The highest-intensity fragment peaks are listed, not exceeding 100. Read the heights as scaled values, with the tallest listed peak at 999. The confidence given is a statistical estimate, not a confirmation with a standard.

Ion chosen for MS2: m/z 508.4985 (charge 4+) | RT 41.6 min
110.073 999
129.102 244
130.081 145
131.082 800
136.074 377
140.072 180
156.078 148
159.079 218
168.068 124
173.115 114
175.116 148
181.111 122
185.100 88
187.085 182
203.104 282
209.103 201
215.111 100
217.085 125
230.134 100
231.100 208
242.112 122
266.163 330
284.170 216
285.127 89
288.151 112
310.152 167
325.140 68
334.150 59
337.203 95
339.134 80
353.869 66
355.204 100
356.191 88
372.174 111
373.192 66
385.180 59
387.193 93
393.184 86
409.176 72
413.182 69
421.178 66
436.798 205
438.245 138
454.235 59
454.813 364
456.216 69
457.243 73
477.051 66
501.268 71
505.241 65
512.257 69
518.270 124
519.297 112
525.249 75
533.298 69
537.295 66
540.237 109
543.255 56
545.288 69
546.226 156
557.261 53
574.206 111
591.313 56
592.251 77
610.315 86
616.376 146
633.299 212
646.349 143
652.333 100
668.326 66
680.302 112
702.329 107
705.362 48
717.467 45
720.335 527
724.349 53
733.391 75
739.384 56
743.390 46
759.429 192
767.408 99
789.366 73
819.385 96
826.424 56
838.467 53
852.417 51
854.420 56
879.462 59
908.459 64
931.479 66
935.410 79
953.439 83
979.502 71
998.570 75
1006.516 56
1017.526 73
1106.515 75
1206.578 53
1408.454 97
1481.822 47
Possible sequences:
#1 SATETAHKVADTVSDYAHK [probable]
Molecular formula: C86H135N25O32 | Mass error: -2.8 ppm | Bond coverage: 8 of 18 | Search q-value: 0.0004 | Protein match: DoxX family protein (Cgl1374, Q8NQQ2) | Protein's organism: Corynebacterium glutamicum | Precursor neutral mass: 2029.965 Da
Matched peaks: H immonium 110.073, y1-H2O 129.102, a2 131.082, Y immonium 136.074, b2 159.079, b3-H2O 242.112, y2 284.170, int(TAH) 310.152, y3 355.204, int(TAHK) 438.245, b9-H2O^2 454.235, b15^3 505.241, y4 518.270, y5 633.299, b7-H2O 680.302, y6-H2O 702.329, y6 720.335, y7 819.385, b9-NH3 908.459, b10-NH3 979.502, y10 1106.515

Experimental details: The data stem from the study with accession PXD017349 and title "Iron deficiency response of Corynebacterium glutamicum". Sample origin: Corynebacterium glutamicum ATCC 13032. Digestion protease: trypsin. Instrument of acquisition: TripleTOF 6600.